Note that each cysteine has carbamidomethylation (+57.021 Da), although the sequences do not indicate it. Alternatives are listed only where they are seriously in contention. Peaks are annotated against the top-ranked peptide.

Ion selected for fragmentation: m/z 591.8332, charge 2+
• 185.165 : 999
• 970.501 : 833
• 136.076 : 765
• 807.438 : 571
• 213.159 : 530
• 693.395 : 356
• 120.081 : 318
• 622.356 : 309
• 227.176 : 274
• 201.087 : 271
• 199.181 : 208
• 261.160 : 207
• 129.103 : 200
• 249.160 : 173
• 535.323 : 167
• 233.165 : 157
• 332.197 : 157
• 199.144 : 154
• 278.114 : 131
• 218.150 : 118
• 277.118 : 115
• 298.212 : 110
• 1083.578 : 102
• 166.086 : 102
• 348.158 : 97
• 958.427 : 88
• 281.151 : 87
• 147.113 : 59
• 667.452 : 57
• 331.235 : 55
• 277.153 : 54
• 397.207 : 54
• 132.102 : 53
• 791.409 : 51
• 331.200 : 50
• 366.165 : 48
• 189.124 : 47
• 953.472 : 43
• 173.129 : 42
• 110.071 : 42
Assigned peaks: 147.11 (y(1)) | 218.15 (y(2)) | 331.24 (y(3)) | 535.32 (y(5)) | 622.36 (y(6)) | 693.40 (y(7)) | 807.44 (y(8)) | 970.50 (y(9)) | 1083.58 (y(10)) | 213.16 (b(2)) | 129.10 (y(1)-H2O) | 953.47 (y(9)-NH3) | 185.17 (a(2)) | 233.17 (int(FL-CO)) | 249.16 (int(LY-CO)) | 261.16 (int(FL)) | 277.15 (int(LY)) | 278.11 (int(YN)) | 332.20 (int(FLA)) | 120.08 (immonium F) | 136.08 (immonium Y)
Top candidate: VLYNASGFLAK 0.99
Modified residues: none
Mass error: +6.2 ppm
Matched intensity: 76%
Protein: Myosin-IIIa (MYO3A, Q8NEV4)
Protein positions: 836-846
Organism: Homo sapiens
Measured neutral mass: 1181.652 Da

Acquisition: The sample originates from Homo sapiens. Conditions of this sample: strain: SUP-B15; material: cells; extract: HLA class I bound peptides (immunoprecipitation); method: Q Exactive. The fragmentation method was HCD.